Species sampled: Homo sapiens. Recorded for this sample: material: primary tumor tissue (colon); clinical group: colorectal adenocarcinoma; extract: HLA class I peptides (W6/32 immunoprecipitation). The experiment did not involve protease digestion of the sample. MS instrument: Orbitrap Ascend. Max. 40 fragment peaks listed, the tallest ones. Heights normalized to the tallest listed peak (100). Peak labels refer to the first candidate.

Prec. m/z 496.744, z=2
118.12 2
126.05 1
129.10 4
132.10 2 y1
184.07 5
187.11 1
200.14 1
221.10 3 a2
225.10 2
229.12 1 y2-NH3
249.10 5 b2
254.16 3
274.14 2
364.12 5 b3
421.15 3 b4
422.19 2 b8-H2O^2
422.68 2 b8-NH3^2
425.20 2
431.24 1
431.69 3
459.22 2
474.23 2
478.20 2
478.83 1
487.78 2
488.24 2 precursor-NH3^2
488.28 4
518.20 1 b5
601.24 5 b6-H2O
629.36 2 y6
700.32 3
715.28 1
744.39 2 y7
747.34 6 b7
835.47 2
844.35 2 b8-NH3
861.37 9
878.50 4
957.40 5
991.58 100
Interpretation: [-17.0265]-QHDGPTKNL
Assignment confidence: 99%
PTMs: cyclisation to pyroglutamate on the N-terminus
Molecular formula: C42H65N13O15
Monoisotopic mass: 991.4723 Da
Matched intensity: 22%
Species: Homo sapiens
Measured neutral mass: 991.473 Da
Order not fixed by the main ion series: Q1-H2, T6-K7